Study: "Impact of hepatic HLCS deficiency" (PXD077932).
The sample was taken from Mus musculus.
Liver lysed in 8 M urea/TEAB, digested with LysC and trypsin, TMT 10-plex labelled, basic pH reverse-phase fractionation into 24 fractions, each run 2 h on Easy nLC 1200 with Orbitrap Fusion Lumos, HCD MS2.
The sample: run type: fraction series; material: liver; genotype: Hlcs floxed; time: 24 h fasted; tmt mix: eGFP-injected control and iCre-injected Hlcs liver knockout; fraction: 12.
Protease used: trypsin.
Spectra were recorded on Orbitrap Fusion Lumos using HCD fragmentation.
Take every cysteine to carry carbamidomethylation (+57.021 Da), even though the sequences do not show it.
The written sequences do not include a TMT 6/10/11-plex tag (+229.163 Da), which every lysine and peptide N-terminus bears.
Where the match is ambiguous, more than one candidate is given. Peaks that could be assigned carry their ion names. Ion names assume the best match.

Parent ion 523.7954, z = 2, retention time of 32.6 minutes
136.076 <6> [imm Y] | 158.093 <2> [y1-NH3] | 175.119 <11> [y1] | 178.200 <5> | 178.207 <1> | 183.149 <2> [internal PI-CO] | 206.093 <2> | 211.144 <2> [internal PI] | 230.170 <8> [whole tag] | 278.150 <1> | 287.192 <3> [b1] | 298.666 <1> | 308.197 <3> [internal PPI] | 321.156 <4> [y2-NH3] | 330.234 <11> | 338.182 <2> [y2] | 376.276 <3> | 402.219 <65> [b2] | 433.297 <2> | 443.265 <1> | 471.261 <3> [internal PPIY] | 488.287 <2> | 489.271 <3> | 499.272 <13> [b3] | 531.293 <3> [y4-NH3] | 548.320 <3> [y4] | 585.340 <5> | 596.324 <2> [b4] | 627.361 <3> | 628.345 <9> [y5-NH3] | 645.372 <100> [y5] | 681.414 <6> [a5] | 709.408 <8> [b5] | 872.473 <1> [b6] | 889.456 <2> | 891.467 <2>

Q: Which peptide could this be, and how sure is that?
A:
* GDPPIYR (0.99)

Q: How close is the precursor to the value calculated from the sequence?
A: That is an error of +0.3 ppm, since the calculated m/z is 523.7952.

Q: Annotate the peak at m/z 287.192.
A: Ion b1 is the peak at m/z 287.192: the first residue (G), charge 1+.